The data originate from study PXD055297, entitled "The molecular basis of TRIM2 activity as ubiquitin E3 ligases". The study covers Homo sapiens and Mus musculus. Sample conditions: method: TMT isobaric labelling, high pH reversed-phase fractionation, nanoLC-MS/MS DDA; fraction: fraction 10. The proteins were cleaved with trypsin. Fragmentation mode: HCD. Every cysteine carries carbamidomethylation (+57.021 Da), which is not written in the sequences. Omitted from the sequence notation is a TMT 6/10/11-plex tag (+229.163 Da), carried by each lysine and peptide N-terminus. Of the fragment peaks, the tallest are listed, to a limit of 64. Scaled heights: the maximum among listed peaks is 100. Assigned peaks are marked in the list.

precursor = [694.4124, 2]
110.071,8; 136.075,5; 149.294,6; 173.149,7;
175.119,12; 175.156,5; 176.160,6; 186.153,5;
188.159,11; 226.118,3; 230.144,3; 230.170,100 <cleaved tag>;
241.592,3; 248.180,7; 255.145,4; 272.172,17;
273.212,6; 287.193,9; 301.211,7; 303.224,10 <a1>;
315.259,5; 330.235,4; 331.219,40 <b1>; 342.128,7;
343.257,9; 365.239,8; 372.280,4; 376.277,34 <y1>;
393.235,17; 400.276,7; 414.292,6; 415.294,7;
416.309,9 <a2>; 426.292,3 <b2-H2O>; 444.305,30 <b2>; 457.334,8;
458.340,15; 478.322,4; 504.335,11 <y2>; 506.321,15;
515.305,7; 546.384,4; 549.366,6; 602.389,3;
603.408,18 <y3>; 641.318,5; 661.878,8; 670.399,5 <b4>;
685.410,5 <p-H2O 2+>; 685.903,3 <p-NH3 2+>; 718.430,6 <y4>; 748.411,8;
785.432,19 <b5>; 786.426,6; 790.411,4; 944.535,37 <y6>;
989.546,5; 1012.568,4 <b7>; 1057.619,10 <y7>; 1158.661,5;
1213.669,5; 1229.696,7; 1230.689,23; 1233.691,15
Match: TLPEDVQK, probability 99%
Formula: C56[13C]8H108N12[15N]2O19 | Calculated monoisotopic mass: 1386.8124 Da | Precursor error: -1.6 ppm | Cleavages seen: 6 of 7 | Observed mass: 1386.810 Da | Order taken from the database: P3-E4